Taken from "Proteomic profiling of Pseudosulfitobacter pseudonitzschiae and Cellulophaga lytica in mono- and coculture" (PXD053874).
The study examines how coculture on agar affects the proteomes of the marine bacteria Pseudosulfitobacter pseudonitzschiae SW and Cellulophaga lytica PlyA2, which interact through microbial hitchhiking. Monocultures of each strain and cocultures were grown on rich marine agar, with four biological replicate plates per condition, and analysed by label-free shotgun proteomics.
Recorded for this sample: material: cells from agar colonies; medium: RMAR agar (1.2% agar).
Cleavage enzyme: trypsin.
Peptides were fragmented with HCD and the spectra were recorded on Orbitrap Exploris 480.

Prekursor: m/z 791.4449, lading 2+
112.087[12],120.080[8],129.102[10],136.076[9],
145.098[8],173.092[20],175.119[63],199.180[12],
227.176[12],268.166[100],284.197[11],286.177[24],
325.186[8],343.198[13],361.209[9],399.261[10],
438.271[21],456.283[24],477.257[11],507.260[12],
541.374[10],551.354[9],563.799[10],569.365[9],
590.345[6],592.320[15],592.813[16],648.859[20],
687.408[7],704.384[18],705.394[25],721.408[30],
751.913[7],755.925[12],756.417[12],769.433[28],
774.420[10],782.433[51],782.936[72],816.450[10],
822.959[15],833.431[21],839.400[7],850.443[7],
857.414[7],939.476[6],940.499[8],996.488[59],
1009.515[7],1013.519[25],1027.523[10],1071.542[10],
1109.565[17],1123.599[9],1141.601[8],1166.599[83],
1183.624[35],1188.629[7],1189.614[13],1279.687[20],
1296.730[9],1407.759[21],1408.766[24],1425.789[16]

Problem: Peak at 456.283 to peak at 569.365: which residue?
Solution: Subtraction gives 113.082, which matches the residue mass of leucine or isoleucine (L/I) (113.084).

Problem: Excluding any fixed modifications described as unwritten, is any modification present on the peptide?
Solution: Nope.

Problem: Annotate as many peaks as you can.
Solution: {"175.119": "y1+", "721.408": "y5+", "850.443": "y6+", "1013.519": "y7+", "507.260": "y7++", "563.799": "y8++", "1183.624": "y9+", "592.320": "y9++", "648.859": "y10++", "705.394": "y11++", "755.925": "y12++", "173.092": "b2+", "286.177": "b3+", "399.261": "b4+", "456.283": "b5+", "569.365": "b6+", "1407.759": "b12+", "704.384": "b12++", "477.257": "y3-NH3+", "590.345": "y4-NH3+", "833.431": "y6-NH3+", "996.488": "y7-NH3+", "1109.565": "y8-NH3+", "1166.599": "y9-NH3+", "1279.687": "y10-NH3+", "268.166": "b3-H2O+", "438.271": "b5-H2O+", "551.354": "b6-H2O+", "145.098": "a2+", "541.374": "a6+", "782.433": "precursor-H2O++", "782.936": "precursor-NH3++", "199.180": "int LL-CO", "227.176": "int LL", "284.197": "int LLG", "112.087": "immonium R-NH3", "136.076": "immonium Y", "1408.766": "b12+ iso1"}

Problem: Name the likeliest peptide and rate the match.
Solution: ATLLGIYENLYRR
Conf.: 99%
Runners-up: n/a

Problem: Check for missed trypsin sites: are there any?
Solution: 1 found, after R12.

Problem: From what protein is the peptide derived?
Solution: RagB/SusD domain-containing protein (Celly_0666, F0RB99, Cellulophaga lytica), residues 50 to 62.

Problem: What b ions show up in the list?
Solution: b2, b3, b4, b5, b6 and b12.